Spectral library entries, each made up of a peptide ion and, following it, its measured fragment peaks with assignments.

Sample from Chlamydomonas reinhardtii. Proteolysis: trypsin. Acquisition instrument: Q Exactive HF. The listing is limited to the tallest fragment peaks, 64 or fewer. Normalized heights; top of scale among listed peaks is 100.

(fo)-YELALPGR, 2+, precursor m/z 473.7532
[101.071, 1]
[102.055, 5] = E immonium
[105.034, 1]
[112.087, 1] = R-NH3 immonium
[115.087, 1]
[120.081, 5]
[133.086, 1]
[136.076, 9] = Y immonium
[144.081, 3]
[147.113, 4]
[149.060, 5]
[159.092, 3]
[159.113, 7]
[172.107, 2]
[175.119, 20] = y1
[183.112, 2]
[185.128, 2] = internal-LA
[187.108, 5]
[192.065, 3] = b1
[197.128, 2]
[199.182, 3]
[200.139, 5]
[215.139, 5] = internal-EL-CO
[219.135, 1]
[228.135, 2]
[232.140, 3] = y2
[233.079, 17]
[235.109, 3]
[243.134, 4] = internal-EL
[248.015, 9]
[257.198, 8]
[263.122, 5]
[270.123, 4]
[293.115, 4] = a2
[303.175, 6]
[312.167, 16] = y3-NH3
[321.108, 26] = b2
[327.133, 3]
[329.192, 23] = y3
[359.239, 9]
[401.240, 3]
[404.225, 10]
[422.953, 14]
[434.193, 12] = b3
[442.276, 38] = y4
[505.277, 33]
[513.315, 100] = y5
[516.316, 11]
[535.176, 10]
[601.364, 22]
[617.362, 21]
[626.397, 47] = y6
[640.810, 12]
[663.383, 34]
[762.449, 28]
[808.479, 18]
Conf.: 0.90